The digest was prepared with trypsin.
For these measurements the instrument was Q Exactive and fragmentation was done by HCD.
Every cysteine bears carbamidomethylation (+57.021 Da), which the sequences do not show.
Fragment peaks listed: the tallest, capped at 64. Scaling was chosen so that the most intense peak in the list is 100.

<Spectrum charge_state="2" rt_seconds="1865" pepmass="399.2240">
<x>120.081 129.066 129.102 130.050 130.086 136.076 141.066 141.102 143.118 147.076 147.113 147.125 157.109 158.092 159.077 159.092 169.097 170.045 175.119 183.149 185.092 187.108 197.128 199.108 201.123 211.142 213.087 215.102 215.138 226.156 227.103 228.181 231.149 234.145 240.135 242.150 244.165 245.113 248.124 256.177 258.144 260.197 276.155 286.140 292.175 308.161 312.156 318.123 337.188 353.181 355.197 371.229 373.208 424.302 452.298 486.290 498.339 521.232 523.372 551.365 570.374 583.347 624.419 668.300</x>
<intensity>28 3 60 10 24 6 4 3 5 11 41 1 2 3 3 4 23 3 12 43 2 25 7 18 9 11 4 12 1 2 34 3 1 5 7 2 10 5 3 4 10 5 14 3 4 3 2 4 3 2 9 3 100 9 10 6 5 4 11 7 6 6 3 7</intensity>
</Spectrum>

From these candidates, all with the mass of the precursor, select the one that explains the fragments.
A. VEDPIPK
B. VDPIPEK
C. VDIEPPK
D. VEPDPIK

B, peptide VDPIPEK.

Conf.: secure
Ion assignments: 147.113 is y(1), 276.155 is y(2), 373.208 is y(3), 486.290 is y(4), 583.347 is y(5), 292.175 is y(5) 2+, 215.102 is b(2), 312.156 is b(3), 129.102 is y(1)-H2O, 130.086 is y(1)-NH3, 258.144 is y(2)-H2O, 355.197 is y(3)-H2O, 187.108 is a(2)